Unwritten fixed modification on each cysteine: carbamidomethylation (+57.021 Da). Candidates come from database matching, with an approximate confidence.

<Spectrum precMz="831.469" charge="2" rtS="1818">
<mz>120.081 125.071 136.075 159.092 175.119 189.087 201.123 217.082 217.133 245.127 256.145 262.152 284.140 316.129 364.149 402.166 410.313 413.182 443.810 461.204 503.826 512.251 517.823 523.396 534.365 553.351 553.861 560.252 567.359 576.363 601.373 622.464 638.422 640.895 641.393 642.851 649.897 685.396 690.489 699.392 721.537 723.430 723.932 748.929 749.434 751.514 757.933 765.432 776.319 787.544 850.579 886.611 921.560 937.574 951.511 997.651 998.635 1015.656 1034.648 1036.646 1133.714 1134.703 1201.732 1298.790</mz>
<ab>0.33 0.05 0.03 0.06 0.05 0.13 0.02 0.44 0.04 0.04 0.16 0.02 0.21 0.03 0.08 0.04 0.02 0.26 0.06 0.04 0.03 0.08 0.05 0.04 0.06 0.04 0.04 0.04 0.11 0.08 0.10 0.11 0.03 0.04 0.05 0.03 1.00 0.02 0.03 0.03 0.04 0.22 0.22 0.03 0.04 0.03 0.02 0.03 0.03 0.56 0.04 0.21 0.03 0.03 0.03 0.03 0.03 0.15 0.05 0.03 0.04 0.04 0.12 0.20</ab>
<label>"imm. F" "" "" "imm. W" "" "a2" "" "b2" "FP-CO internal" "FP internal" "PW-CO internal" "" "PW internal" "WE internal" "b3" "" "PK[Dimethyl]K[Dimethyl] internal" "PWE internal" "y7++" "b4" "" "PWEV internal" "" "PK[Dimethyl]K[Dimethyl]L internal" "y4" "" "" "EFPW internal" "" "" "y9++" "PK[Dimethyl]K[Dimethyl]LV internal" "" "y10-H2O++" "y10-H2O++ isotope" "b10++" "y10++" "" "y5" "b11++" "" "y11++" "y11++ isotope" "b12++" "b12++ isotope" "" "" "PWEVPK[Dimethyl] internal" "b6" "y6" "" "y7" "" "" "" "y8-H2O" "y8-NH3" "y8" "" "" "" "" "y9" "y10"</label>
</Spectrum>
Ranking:
1. SEFPWEVPK[Dimethyl]K[Dimethyl]LVF: 0.90
Mods: dimethylation on K9 and dimethylation on K10
Chemical formula: C84H124N16O19
Explained intensity: 84%
Bond coverage: 11 of 12
Protein: S-adenosylmethionine synthase isoform type-1 (Mat1a, Q91X83)
Position in protein: 384-396
Protein's organism: Mus musculus
Neutral mass: 1660.923 Da
Residues the ladder does not order: S1-E2

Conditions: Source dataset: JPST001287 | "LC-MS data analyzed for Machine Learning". Sample source (organism): Mus musculus. Experimental condition: strain: C57BL/6; material: liver; health: healthy adult male; extract: tryptic and Lys-C peptides; mix: light and heavy dimethyl-labelled liver digest 1:1. The peptides result from digestion with trypsin. Mass spectrometer used: Q Exactive.